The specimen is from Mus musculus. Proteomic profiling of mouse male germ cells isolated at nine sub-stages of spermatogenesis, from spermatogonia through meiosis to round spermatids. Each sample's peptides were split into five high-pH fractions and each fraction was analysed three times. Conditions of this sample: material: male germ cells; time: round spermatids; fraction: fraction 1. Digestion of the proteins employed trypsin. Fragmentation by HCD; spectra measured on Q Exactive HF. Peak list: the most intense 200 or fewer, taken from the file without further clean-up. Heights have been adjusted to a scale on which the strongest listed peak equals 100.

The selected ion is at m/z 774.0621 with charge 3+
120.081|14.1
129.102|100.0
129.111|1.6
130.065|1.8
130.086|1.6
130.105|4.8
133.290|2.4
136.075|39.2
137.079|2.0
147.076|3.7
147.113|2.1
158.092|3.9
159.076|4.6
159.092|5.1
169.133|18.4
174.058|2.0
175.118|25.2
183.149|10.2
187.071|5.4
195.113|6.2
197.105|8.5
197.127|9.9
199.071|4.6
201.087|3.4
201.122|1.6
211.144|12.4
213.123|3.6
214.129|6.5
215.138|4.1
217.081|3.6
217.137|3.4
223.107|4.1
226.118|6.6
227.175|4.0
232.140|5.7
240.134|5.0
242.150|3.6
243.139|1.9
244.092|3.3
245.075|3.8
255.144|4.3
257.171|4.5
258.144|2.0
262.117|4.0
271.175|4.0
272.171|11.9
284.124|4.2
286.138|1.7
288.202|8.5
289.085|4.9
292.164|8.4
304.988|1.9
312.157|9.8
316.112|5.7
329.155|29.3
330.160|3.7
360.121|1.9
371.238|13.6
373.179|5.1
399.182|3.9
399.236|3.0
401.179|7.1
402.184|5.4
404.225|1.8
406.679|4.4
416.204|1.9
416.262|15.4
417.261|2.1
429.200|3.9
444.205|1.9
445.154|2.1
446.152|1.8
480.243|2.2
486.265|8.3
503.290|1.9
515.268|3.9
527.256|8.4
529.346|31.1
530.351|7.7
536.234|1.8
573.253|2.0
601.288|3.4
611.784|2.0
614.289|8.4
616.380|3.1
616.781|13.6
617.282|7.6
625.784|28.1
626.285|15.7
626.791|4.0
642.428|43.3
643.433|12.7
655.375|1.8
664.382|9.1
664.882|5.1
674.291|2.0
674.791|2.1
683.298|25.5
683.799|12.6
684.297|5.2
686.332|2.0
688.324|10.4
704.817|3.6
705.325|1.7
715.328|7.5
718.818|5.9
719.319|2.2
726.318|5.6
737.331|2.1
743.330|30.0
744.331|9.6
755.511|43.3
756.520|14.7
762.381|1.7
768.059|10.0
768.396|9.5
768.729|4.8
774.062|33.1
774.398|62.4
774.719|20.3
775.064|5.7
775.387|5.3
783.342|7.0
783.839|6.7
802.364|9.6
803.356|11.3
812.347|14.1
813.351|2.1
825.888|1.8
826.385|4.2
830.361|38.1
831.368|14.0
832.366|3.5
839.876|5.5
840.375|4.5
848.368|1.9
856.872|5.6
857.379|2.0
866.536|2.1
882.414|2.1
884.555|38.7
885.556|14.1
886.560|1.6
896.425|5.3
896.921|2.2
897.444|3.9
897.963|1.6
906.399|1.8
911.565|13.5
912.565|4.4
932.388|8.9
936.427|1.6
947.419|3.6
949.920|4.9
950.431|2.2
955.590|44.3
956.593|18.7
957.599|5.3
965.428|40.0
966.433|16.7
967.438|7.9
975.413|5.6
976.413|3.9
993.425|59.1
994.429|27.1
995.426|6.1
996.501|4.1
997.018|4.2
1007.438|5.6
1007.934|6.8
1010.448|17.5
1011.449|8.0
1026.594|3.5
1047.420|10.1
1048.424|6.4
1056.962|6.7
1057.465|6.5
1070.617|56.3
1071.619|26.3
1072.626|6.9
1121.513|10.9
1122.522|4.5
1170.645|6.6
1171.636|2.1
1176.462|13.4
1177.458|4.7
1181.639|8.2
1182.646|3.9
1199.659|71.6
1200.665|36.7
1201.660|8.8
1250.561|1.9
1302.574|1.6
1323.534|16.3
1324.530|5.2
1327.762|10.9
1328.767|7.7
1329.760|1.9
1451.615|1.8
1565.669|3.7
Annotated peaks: 175.118 [y1 +R], 288.202 [y2 +I], 416.262 [y3 +Q], 529.346 [y4 +L], 642.428 [y5 +L], 755.511 [y6 +L], 884.555 [y7 +E], 955.590 [y8 +A], 1070.617 [y9 +D], 1199.659 [y10 +E], 1327.762 [y11 +K], 664.382 [y11++], 214.129 [b2 +GR], 329.155 [b3 +D], 527.256 [b5 +PT], 614.289 [b6 +S], 743.330 [b7 +E], 830.361 [b8 +S], 993.425 [b9 +Y], 1121.513 [b10 +K], 1250.561 [b11 +E], 625.784 [b11++], 683.298 [b12++ +D], 718.818 [b13++ +A], 1565.669 [b14 +E], 783.342 [b14++], 839.876 [b15++ +L], 896.425 [b16++ +L], 158.092 [y1-NH3], 271.175 [y2-NH3], 399.236 [y3-NH3], 866.536 [y7-H2O], 1181.639 [y10-H2O], 655.375 [y11-H2O++], 197.105 [b2-NH3], 812.347 [b8-H2O], 406.679 [b8-H2O++], 975.413 [b9-H2O], 616.781 [b11-H2O++], 674.291 [b12-H2O++], 674.791 [b12-NH3++], 802.364 [a8], 965.428 [a9], 768.059 [parent-H2O+++], 774.062 [parent+++], 159.076 [DA-CO internal], 187.071 [DA internal], 199.071 [SE-H2O internal], 201.087 [AE internal], 217.081 [SE internal], 227.175 [LL internal], 240.134 [KE-H2O internal], 242.150 [LQ internal], 245.075 [ED internal], 258.144 [KE internal], 286.138 [PTS internal], 292.164 [YK internal], 316.112 [EDA internal], 429.200 [DAEL internal], 444.205 [KEDA internal], 445.154 [EDAE internal], 536.234 [YKED internal], 136.075 [imm. Y], 137.079 [imm. Y M+1], 330.160 [b3 M+1], 530.351 [y4 M+1], 617.282 [b11-H2O++ M+1], 626.285 [b11++ M+1], 626.791 [b11++ M+2], 643.433 [y5 M+1], 664.882 [y11++ M+1], 683.799 [b12++ M+1], 684.297 [b12++ M+2], 719.319 [b13++ M+1], 744.331 [b7 M+1], 756.520 [y6 M+1], 768.396 [parent-H2O+++ M+1], 768.729 [parent-H2O+++ M+2], 774.398 [parent+++ M+1], 783.839 [b14++ M+1], 813.351 [b8-H2O M+1], 831.368 [b8 M+1], 832.366 [b8 M+2], 840.375 [b15++ M+1], 885.556 [y7 M+1], 886.560 [y7 M+2], 896.921 [b16++ M+1], 956.593 [y8 M+1], 957.599 [y8 M+2], 966.433 [a9 M+1], 967.438 [a9 M+2], 976.413 [b9-H2O M+1], 994.429 [b9 M+1], 995.426 [b9 M+2], 1071.619 [y9 M+1], 1072.626 [y9 M+2], 1122.522 [b10 M+1], 1182.646 [y10-H2O M+1], 1200.665 [y10 M+1], 1201.660 [y10 M+2], 1328.767 [y11 M+1], 1329.760 [y11 M+2]
Peptide candidates:
1. GRDPTSESYKEDAELLLQIR [99%]
Modified residues: none | Mass error: -2.7 ppm | From protein: SUMO-activating enzyme subunit 1 (Sae1, Q9R1T2) | Location: 258-277 | Measured neutral mass: 2319.164 Da
Probable second peptide in the scan: LPVDSVFNKFEDEDSDDVPR (3+), giving 211.144 [b2], 272.171 [y2], 371.238 [y3], 486.265 [y4], 688.324 [y6], 803.356 [y7], 932.388 [y8], 1047.420 [y9], 1176.462 [y10], 1323.534 [y11]